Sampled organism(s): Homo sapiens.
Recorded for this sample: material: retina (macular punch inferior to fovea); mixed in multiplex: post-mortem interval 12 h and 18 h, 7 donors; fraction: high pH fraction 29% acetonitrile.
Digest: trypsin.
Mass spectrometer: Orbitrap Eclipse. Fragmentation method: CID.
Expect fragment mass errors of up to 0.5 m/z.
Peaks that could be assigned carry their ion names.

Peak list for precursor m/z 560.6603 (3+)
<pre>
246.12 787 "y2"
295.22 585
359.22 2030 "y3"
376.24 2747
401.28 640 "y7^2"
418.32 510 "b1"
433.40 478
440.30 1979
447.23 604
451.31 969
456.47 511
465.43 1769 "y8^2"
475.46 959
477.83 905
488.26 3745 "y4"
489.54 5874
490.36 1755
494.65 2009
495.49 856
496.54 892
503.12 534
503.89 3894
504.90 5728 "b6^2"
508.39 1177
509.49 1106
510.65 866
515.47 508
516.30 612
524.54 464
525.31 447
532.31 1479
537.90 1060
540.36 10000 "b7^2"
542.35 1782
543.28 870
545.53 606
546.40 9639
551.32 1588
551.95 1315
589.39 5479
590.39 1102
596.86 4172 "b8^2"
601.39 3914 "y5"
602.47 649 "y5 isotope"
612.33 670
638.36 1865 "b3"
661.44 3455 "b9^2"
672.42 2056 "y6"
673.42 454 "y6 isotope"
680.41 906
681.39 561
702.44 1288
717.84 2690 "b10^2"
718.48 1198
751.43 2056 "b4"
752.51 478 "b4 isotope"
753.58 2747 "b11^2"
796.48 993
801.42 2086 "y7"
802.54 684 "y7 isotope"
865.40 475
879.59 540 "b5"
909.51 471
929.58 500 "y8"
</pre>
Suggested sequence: [TMTpro]-LYGLQEALEIAR
Assignment confidence: high, 90%
Molecular formula: C70[13C]7H127N17[15N]2O22 | Backbone bonds with an ion: 10 of 11 | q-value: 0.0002 | Protein match: Transcription factor 20 (TCF20, Q9UGU0) | Position in protein: 1872-1883 | Organism: Homo sapiens | Order not fixed by the main ion series: Y2-G3